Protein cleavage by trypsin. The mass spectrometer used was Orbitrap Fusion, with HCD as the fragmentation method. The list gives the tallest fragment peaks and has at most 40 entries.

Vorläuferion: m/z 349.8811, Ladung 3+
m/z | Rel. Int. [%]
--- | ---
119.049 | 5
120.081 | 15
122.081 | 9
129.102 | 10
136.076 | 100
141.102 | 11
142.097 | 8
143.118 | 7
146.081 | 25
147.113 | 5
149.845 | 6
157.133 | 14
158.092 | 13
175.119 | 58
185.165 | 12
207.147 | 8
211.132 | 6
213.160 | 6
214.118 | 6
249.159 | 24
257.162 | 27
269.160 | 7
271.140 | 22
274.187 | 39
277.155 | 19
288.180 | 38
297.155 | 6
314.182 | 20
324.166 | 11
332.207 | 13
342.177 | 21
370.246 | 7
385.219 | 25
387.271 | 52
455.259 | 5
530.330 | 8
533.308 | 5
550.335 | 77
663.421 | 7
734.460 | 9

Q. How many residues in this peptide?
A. Residues: 8.

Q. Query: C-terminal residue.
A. R = arginine.

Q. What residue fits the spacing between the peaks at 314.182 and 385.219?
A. The two peaks differ by 71.037; this matches alanine (A), residue mass 71.037.

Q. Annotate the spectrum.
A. 136.08 -> Y immonium | 550.34 -> y4 | 175.12 -> y1 | 387.27 -> y3 | 274.19 -> y2 | 257.16 -> y2-NH3 | 385.22 -> b3 | 249.16 -> IY-CO internal | 314.18 -> b2 | 277.16 -> IY internal | 158.09 -> y1-NH3 | 185.17 -> LV-CO internal | 734.46 -> y6 | 370.25 -> y3-NH3 | 663.42 -> y5 | 213.16 -> LV internal | 297.16 -> b2-NH3 | 533.31 -> y4-NH3

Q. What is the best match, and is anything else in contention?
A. AK[GG]AIYLVR, 0.99

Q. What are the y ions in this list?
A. y1, y2, y3, y4, y5 and y6.

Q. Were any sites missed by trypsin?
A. No site was missed.

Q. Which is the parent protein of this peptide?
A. Sulfotransferase 2A1 (Sult2a1, P52843), residues 114 to 121.

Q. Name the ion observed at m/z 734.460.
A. The ion y6 gives the peak at m/z 734.460; it corresponds to the last 6 residues (AIYLVR), charge 1+.